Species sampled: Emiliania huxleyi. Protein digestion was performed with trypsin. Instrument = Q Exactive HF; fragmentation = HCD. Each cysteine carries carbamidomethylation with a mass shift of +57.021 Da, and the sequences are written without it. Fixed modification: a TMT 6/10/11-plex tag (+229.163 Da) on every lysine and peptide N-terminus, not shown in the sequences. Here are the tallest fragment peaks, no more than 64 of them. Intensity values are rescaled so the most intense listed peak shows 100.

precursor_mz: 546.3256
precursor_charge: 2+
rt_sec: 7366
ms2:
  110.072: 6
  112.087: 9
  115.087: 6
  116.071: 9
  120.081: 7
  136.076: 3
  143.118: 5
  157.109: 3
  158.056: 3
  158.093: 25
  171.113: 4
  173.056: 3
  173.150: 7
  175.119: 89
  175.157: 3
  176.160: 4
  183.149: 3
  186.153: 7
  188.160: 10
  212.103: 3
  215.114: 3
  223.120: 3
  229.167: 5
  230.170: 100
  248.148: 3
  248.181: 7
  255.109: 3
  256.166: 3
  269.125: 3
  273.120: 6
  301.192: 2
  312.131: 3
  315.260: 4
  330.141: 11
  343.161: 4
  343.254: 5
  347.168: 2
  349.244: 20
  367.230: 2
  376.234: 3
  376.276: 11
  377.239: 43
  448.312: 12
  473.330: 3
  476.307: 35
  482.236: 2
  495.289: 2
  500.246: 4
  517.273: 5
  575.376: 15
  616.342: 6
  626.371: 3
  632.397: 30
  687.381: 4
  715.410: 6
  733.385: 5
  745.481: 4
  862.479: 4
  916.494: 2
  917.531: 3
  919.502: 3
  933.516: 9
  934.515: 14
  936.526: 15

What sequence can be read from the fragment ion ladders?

Converting the precursor at m/z 546.3256 (2+) to neutral mass gives 1090.637 Da.

The y ions, taken from the C-terminus, build up from water plus a proton (19.018):
y1 175.119: +156.101 = R
y3 347.168: +172.049 = a mass that would fit D + G
y5 517.273: +170.105 = a mass that would fit A + V, or G + L/I
y6 616.342: +99.069 = V
y7 715.410: +99.068 = V
Subtract the last y ion from the whole peptide (MH+): 376.23 = F with the terminal +229.16

We read the b series from the N-terminus, starting from a proton (1.007):
b1 377.239: +376.232 = F with the terminal +229.16
b2 476.307: +99.068 = V
b3 575.376: +99.069 = V
b4 632.397: +57.021 = G
b5 745.481: +113.084 = L/I
b7 917.531: +172.050 = a mass that would fit D + G
Between the last b ion and the whole peptide (MH+ - H2O): 156.10 = R

Partial sequence: FVVGL[gap 172.050]R. I and L are not distinguished.

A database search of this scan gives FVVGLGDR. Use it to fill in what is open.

GD accounts for the 172.050 gap (calc. 172.048).
The peptide's calculated mass is 1090.634 Da.

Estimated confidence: 99%
Fragment matches: 112.087 imm(R-NH3); 120.081 imm(F); 143.118 GL-CO internal; 157.109 y1-H2O; 158.093 y1-NH3; 171.113 GL internal; 173.056 GD internal; 175.119 y1; 230.170 whole tag; 256.166 VVG internal; 273.120 y2-NH3; 330.141 y3-NH3; 343.161 GLGD internal; 347.168 y3; 349.244 a1; 377.239 b1; 448.312 a2; 476.307 b2; 500.246 y5-NH3; 517.273 y5; 575.376 b3; 616.342 y6; 632.397 b4; 715.410 y7; 745.481 b5; 917.531 b7